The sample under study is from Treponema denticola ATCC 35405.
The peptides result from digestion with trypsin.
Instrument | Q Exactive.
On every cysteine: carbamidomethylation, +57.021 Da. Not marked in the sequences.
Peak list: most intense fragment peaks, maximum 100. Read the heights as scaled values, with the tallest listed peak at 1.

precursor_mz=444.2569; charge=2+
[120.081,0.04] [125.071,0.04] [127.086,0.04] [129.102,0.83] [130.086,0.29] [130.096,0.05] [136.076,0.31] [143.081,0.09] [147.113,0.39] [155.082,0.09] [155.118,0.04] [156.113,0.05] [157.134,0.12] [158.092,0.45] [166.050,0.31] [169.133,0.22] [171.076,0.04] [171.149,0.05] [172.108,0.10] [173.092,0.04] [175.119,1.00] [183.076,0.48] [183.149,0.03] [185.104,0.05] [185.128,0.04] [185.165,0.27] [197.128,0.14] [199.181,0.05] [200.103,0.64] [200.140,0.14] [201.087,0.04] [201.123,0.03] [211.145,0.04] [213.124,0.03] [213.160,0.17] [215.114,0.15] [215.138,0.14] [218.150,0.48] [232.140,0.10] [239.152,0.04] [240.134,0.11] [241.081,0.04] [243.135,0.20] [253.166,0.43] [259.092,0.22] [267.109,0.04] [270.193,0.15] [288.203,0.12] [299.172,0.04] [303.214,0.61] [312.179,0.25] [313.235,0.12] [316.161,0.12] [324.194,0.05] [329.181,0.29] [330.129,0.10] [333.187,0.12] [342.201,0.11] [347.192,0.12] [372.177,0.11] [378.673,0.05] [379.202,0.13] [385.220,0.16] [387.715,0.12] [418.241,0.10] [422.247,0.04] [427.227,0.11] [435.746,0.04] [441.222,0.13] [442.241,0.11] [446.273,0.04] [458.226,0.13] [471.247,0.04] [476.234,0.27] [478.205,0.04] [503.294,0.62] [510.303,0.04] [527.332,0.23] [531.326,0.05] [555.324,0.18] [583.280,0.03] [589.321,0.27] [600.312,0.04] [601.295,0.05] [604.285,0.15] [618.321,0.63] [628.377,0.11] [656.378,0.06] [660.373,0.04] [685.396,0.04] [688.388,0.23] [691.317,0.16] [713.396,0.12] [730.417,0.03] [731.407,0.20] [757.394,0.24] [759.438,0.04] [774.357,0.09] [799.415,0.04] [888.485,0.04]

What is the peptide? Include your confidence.
LRDGLTGR, high

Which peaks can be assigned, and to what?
[(175.119, "y1"), (232.140, "y2"), (333.187, "y3"), (446.273, "y4"), (503.294, "y5"), (618.321, "y6"), (387.715, "y7 2+"), (270.193, "b2"), (385.220, "b3"), (442.241, "b4"), (555.324, "b5"), (656.378, "b6"), (713.396, "b7"), (158.092, "y1-NH3"), (215.114, "y2-NH3"), (316.161, "y3-NH3"), (600.312, "y6-H2O"), (601.295, "y6-NH3"), (757.394, "y7-NH3"), (379.202, "y7-NH3 2+"), (253.166, "b2-NH3"), (527.332, "a5"), (628.377, "a6"), (685.396, "a7"), (435.746, "parent-NH3 2+"), (329.181, "GLTG internal")]
Probable co-eluting peptide: AQVIEEAK (2+), giving y1 147.113, b2 200.103, y2 218.150, b3 299.172, y3 347.192, y4 476.234, y5 589.321, y6 688.388